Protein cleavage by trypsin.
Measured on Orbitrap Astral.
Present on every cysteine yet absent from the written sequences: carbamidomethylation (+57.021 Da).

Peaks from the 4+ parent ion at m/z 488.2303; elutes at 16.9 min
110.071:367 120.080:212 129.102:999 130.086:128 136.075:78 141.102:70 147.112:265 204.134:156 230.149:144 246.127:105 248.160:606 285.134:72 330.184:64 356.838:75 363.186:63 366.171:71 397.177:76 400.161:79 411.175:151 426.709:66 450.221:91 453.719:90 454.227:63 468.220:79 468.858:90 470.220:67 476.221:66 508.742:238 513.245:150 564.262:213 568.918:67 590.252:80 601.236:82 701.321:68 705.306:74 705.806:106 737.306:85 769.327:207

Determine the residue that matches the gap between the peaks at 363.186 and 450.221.
Peak-to-peak difference 87.035; matches serine (S), residue mass 87.032.

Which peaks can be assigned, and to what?
immonium H 110.071; immonium F 120.080; y(1)-H2O 129.102; y(1)-NH3 130.086; y(1) 147.112; b(2) 230.149; y(2) 248.160; internal-FH 285.134; y(3) 363.186; b(6)²⁺ 411.175; y(4) 450.221; y(12)³⁺ 476.221; y(9)²⁺ 508.742; y(5) 564.262; y(6) 701.321

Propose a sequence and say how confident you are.
TKFM[Oxidation]HCLPAFHNSDTK
Posterior probability: 0.99